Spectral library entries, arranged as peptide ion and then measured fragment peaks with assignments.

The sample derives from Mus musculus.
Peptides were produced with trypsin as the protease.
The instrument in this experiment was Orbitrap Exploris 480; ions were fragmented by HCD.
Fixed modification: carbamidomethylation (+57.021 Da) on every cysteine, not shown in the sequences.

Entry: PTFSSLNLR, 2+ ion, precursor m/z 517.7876
104.17 2
104.28 1
116.07 3
120.08 18 immonium F
126.09 3
133.09 2
136.08 1
149.05 3
153.10 2
155.08 1
158.09 1 y1-NH3
167.06 2
171.11 57 a2
175.12 11 y1
178.05 2
181.10 25 b2-H2O
199.11 36 b2
201.12 7 int(SL)
207.11 2 int(FS-CO)
210.03 2
216.10 2
221.13 9 int(TF-CO)
228.14 2 int(LN)
229.12 3
231.11 1 int(TF-H2O)
235.11 2 int(FS)
239.09 1
245.09 2
249.12 3 int(TF)
271.18 2 y2-NH3
281.05 3
288.20 2 y2
299.06 8
301.14 2
304.13 1
325.29 1
328.17 8 b3-H2O
344.98 2
346.18 2 b3
359.03 2
385.22 3 y3-NH3
402.25 4 y3
415.04 3
433.21 1 b4
452.24 1
460.26 1 y8-H2O(2+)
508.78 2 precursor-H2O(2+)
515.33 6 y4
545.37 1
602.36 20 y5
671.39 2 y6-H2O
672.38 2 y6-NH3
689.40 57 y6
692.44 3
805.52 2
806.51 1
818.46 4 y7-H2O
819.45 4
836.47 100 y7
893.49 3
903.47 1
919.50 7 y8-H2O
937.51 75 y8
947.50 8
Conf.: 0.99